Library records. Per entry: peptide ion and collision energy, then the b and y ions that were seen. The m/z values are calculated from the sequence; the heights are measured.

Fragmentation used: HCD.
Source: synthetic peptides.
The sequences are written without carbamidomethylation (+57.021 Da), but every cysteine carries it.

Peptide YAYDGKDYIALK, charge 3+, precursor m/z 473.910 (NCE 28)
147.113 = 30.7% y1
222.663 = 0.2% y4^2
235.108 = 37.0% b2
260.197 = 16.9% y2
331.234 = 19.9% y3
398.171 = 2.4% b3
425.755 = 3.1% y7^2
444.318 = 7.8% y4
454.266 = 42.2% y8^2
511.779 = 44.2% y9^2
513.198 = 2.7% b4
545.248 = 0.2% b9^2
593.311 = 100.0% y10^2
607.381 = 9.7% y5
628.830 = 99.5% y11^2
698.314 = 0.4% b6
722.408 = 24.1% y6
813.341 = 4.1% b7
850.503 = 2.8% y7
907.525 = 12.4% y8
976.405 = 2.3% b8
1022.552 = 14.5% y9
1089.489 = 0.7% b9
1160.526 = 0.8% b10

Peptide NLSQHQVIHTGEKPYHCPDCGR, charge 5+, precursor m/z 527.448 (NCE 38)
175.119 = 11.0% y1
228.134 = 17.1% b2
232.140 = 9.1% y2
302.629 = 17.7% y5^2
315.166 = 3.2% b3
382.644 = 12.0% y6^2
387.824 = 5.0% y9^3
392.171 = 74.8% y3
451.174 = 15.8% y7^2
507.198 = 17.2% y4
532.705 = 2.5% y8^2
571.912 = 8.7% y14^3
580.284 = 13.8% b5
581.232 = 22.8% y9^2
604.251 = 100.0% y5
645.279 = 9.6% y10^2
677.327 = 2.8% b17^3
731.002 = 6.6% y18^3
738.311 = 13.6% y12^2
764.281 = 42.3% y6
788.835 = 26.0% y13^2
857.365 = 8.9% y14^2
901.340 = 11.5% y7
913.907 = 5.2% y15^2
1161.456 = 17.3% y9

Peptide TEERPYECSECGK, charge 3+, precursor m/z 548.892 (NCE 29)
147.113 = 2.5% y1
204.134 = 4.7% y2
231.098 = 21.1% b2
258.624 = 1.5% b4^2
364.165 = 7.5% y3
370.639 = 4.1% y6^2
453.204 = 8.3% b7^2
493.208 = 5.0% y4
516.241 = 6.1% b4
565.218 = 3.3% y9^2
580.240 = 12.1% y5
643.269 = 10.5% y10^2
707.790 = 100.0% y11^2
740.270 = 14.1% y6
772.311 = 31.2% y12^2
776.357 = 3.4% b6
869.313 = 3.8% y7
905.400 = 3.9% b7

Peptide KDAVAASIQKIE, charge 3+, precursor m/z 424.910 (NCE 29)
148.060 = 49.7% y1
243.140 = 2.9% b5^2
244.129 = 17.9% b2
259.153 = 4.1% y4^2
261.145 = 16.1% y2
278.658 = 2.4% b6^2
315.166 = 21.9% b3
315.695 = 20.3% y5^2
322.174 = 4.0% b7^2
359.211 = 5.0% y6^2
389.239 = 46.6% y3
414.235 = 37.4% b4
485.272 = 82.6% b5
506.793 = 9.4% b10^2
517.298 = 100.0% y4
556.309 = 60.4% b6
563.335 = 4.5% b11^2
630.382 = 24.2% y5
643.341 = 68.0% b7
717.414 = 21.3% y6
756.425 = 6.3% b8
788.451 = 4.1% y7
884.484 = 5.1% b9
1012.579 = 1.9% b10

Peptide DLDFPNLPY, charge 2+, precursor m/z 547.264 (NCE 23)
182.081 = 100.0% y1
229.118 = 2.6% b2
279.134 = 26.8% y2
344.145 = 6.1% b3
506.261 = 14.0% y4
603.314 = 6.9% y5
750.382 = 2.4% y6
815.393 = 10.9% b7